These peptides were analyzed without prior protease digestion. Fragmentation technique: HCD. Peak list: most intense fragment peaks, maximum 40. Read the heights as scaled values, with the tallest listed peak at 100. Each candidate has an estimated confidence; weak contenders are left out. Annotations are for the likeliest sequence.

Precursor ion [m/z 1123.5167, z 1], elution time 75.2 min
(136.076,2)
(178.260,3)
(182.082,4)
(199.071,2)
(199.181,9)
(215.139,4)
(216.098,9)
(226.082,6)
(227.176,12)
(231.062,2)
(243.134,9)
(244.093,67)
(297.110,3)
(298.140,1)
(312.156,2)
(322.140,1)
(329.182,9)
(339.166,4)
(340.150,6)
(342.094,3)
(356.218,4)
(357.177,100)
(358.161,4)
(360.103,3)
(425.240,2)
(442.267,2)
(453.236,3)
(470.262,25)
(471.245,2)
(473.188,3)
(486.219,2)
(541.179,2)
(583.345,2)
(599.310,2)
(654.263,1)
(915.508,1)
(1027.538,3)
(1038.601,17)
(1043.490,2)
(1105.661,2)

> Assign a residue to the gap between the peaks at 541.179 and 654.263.
The match is leucine or isoleucine (L/I): gap 113.084, residue mass 113.084.

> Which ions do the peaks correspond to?
182.082  y1 +Y
297.110  y2 +D
541.179  y4 +ED
654.263  y5 +I
244.093  b2 +NE
357.177  b3 +I
470.262  b4 +I
583.345  b5 +I
453.236  b4-NH3
216.098  a2
329.182  a3
442.267  a4
199.181  int II-CO
215.139  int EI-CO
227.176  int II
231.062  int DD
243.134  int EI
340.150  int IED-H2O
342.094  int EDD-H2O
356.218  int EII
358.161  int IED
360.103  int EDD
471.245  int IIED
473.188  int IEDD
136.076  imm Y

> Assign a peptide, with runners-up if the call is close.
  NEIIIEDDY	very high, 99%

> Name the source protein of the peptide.
Protein inturned (INTU, Q9ULD6), residues 93 to 101.

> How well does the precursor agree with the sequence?
Referenced to the computed m/z of 1123.5154, the error is +1.2 ppm.

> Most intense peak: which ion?
m/z 357.177 is identified as b3, representing the first 3 residues (NEI), charge 1+.

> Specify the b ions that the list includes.
b2, b3, b4 and b5.